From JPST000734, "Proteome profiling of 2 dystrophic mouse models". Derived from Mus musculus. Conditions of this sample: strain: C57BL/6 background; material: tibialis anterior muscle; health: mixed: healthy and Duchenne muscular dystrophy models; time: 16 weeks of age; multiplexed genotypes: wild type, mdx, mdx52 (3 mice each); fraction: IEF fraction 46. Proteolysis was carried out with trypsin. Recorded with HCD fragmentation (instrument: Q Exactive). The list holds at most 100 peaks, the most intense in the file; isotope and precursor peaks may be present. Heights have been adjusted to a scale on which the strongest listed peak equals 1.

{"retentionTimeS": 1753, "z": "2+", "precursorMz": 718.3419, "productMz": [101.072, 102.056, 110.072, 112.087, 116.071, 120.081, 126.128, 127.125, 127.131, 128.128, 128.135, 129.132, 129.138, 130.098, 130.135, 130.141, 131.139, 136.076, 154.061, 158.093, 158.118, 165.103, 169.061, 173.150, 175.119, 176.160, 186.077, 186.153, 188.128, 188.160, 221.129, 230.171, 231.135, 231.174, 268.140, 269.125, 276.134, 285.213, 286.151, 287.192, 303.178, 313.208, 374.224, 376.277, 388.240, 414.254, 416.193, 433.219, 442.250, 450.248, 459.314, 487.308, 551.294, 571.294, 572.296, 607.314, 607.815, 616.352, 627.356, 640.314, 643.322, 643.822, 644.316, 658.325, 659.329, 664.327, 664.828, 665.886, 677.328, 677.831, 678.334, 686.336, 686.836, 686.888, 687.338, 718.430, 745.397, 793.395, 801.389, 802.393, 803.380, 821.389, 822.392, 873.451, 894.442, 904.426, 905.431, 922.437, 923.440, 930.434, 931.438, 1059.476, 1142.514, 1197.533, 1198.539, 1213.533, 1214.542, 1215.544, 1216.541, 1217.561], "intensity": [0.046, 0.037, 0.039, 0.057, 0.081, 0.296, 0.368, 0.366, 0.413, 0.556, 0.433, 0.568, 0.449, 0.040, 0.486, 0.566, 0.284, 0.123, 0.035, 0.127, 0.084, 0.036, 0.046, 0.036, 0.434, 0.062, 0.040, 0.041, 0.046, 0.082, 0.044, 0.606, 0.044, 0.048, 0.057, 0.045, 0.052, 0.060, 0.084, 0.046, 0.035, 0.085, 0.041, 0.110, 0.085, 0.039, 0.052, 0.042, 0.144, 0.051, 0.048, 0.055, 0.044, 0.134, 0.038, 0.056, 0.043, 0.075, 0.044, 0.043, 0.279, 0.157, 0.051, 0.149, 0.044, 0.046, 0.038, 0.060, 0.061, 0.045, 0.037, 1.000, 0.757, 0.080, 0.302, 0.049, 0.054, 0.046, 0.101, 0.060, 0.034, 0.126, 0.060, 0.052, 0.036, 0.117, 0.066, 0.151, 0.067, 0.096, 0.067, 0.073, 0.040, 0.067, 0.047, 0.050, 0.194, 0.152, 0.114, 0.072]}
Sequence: (tmt)-M(ox)EESYTFQR
Reliability: 99%
Chemical formula: C59[13C]4H95N14[15N]O21S
Calculated mass: 1434.6652 Da
Backbone bonds with an ion: 7 of 8
Species: Mus musculus
Neutral mass: 1434.669 Da
Explained peaks: 101.072 immonium Q, 102.056 immonium E, 112.087 immonium R-NH3, 120.081 immonium F, 126.128 reporter ion, 127.125 reporter ion, 127.131 reporter ion, 128.128 reporter ion, 128.135 reporter ion, 129.132 reporter ion, 129.138 reporter ion, 130.135 reporter ion, 130.141 reporter ion, 131.139 reporter ion, 136.076 immonium Y, 158.093 y1-NH3, 175.119 y1, 230.171 whole tag, 231.174 whole tag 13C, 286.151 y2-NH3, 303.178 y2, 433.219 y3-NH3, 442.250 b2-CH4SO, 450.248 y3, 551.294 y4, 571.294 b3-CH4SO, 572.296 b3-CH4SO 13C, 658.325 b4-CH4SO, 659.329 b4-CH4SO 13C, 801.389 y6, 802.393 y6 13C, 821.389 b5-CH4SO, 822.392 b5-CH4SO 13C, 922.437 b6-CH4SO, 923.440 b6-CH4SO 13C, 930.434 y7, 931.438 y7 13C, 1059.476 y8